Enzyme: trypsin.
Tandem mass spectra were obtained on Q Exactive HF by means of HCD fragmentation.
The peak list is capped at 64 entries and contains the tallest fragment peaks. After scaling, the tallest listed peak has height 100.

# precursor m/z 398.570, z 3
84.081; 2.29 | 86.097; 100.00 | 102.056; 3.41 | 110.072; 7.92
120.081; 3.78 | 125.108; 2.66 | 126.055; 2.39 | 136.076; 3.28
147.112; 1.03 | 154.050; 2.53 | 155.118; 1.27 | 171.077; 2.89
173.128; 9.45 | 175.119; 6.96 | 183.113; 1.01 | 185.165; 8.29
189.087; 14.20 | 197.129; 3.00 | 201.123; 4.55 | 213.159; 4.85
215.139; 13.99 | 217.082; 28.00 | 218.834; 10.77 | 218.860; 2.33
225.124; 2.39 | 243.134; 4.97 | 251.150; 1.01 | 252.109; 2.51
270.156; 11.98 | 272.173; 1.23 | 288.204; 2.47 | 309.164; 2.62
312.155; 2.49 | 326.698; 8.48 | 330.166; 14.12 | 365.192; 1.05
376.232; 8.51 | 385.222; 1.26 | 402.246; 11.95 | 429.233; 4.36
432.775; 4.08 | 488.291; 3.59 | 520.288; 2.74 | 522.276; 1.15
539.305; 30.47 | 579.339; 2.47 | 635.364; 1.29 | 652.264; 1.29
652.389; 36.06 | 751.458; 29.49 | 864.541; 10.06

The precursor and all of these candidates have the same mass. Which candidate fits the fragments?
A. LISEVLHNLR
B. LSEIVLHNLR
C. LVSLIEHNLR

It's B: LSEIVLHNLR. The matched b and y ions number 9 for A, 13 for B and 6 for C.

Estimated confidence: 99%
Ion assignments:
  86.097 immonium L/I
  102.056 immonium E
  110.072 immonium H
  173.128 a2
  175.119 y1
  183.113 b2-H2O
  185.165 int. IV-CO
  189.087 int. SE-CO
  201.123 b2
  213.159 int. IV
  215.139 int. EI-CO
  217.082 int. SE
  225.124 int. EI-H2O
  243.134 int. EI
  251.150 int. LH
  252.109 int. HN
  270.156 y4(2+)
  288.204 y2
  312.155 b3-H2O
  326.698 y5(2+)
  330.166 b3
  365.192 int. LHN
  376.232 y6(2+)
  385.222 y3-NH3
  402.246 y3
  429.233 int. SEIV
  432.775 y7(2+)
  488.291 y8-H2O(2+)
  522.276 y4-NH3
  539.305 y4
  635.364 y5-NH3
  652.389 y5
  751.458 y6
  864.541 y7